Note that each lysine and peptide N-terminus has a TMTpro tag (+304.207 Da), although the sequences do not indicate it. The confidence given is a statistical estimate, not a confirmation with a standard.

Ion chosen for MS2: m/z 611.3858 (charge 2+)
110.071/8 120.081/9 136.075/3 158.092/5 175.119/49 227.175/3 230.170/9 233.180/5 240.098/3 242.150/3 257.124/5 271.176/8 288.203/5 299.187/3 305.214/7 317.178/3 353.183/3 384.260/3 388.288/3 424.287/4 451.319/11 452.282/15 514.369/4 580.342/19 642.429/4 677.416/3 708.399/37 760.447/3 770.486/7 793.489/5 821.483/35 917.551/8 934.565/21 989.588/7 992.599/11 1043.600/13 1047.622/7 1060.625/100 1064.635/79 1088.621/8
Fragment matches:
ion	m/z
imm. F	120.081
y1-NH3	158.092
y1	175.119
LL internal	227.175
QL internal	242.150
QQ internal	257.124
y2-NH3	271.176
y2	288.203
cleaved tag	305.214
y3-NH3	384.260
a1	424.287
b1	452.282
y4	514.369
b2	580.342
y5	642.429
b3	708.399
y6	770.486
a4	793.489
b4	821.483
b5	934.565
Sequence: FQQLLLR 0.99
Calculated monoisotopic mass: 1220.7566 Da | Explained intensity: 46% | Bonds covered: 6 of 6 | Protein match: 5'-3' exonuclease PLD4 (Pld4, Q8BG07) | Species: Mus musculus | Neutral mass: 1220.757 Da

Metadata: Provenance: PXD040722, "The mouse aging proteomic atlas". In terms of species, the sample is from Mus musculus. Conditions of this sample: strain: C57BL/6J; genotype: wild type; mixed in run: ages 6, 15, 24 and 30 months. The peptides result from digestion with trypsin. The instrument in this experiment was Orbitrap Fusion Lumos.